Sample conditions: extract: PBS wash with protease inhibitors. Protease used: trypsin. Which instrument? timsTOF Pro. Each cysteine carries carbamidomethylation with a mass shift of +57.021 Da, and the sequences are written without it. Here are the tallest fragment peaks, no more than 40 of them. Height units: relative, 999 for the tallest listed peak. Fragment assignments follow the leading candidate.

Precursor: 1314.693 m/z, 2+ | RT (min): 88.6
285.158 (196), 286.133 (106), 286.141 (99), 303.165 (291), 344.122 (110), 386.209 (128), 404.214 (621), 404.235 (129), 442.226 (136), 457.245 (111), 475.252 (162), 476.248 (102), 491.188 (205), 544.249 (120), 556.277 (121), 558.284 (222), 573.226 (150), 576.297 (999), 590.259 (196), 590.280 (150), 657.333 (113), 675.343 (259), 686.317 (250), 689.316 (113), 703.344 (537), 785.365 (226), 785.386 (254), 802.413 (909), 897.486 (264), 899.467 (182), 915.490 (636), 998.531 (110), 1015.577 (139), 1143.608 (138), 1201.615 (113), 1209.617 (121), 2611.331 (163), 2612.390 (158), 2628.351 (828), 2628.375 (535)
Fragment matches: 303.165: y2 +QK[+27.9949], 404.214: y3 +T, 475.252: y4 +A, 576.297: y5 +T, 897.486: y8 +HAI, 442.226: b4, 556.277: b5 +N, 703.344: b6 +F, 802.413: b7 +V, 915.490: b8 +I, 1143.608: b10 +VE, 285.158: y2-H2O, 286.141: y2-NH3, 386.209: y3-H2O, 457.245: y4-H2O, 558.284: y5-H2O, 686.317: b6-NH3, 785.386: b7-NH3, 675.343: a6, 2628.375: parent, 344.122: internal NDN, 491.188: internal NDNF
Leading candidate: VINDNFVIVEGLMSTVHAITATQK[+27.9949]
Estimated confidence: 35%